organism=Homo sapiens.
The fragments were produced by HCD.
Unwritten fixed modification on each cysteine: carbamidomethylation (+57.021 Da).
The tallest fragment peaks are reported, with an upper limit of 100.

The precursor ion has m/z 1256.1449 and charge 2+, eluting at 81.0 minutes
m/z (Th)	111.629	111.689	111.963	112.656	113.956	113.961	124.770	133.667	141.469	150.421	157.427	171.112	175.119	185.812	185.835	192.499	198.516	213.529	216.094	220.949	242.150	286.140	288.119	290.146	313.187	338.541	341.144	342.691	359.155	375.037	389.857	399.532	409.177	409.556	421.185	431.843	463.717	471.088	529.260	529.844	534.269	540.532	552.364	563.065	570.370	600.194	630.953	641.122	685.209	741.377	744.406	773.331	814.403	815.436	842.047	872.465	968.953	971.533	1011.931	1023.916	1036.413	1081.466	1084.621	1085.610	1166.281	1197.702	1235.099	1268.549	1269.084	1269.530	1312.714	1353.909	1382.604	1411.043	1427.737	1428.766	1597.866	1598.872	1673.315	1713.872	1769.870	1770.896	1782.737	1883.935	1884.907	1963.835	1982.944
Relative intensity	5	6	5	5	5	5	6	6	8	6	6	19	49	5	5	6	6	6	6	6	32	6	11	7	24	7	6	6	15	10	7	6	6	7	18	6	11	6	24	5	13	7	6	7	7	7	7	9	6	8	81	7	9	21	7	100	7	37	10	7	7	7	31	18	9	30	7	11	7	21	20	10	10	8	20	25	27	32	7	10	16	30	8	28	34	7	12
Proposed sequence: AVAATDVNGDGLDDLLVGAPLLMDR [0.99]
PTMs: none | Calculated monoisotopic mass: 2510.2687 Da | Explained intensity: 50% | Taxon: Homo sapiens | Observed mass: 2510.275 Da | Order not fixed by the main ion series: A1-V2, T5-D6, N8-D10, G11-D14, P20-L21
Identified fragments:
171.112 → b2
175.119 → y1
242.150 → b3
286.140 → int(DGL)
288.119 → int(ATD)
290.146 → y2
313.187 → b4
359.155 → int(AATD)
421.185 → y3
529.260 → b6
534.269 → y4
744.406 → y6
815.436 → y7
872.465 → y8
971.533 → y9
1084.621 → y10
1197.702 → y11
1597.866 → y15
1598.872 → y15 13C
1883.935 → y18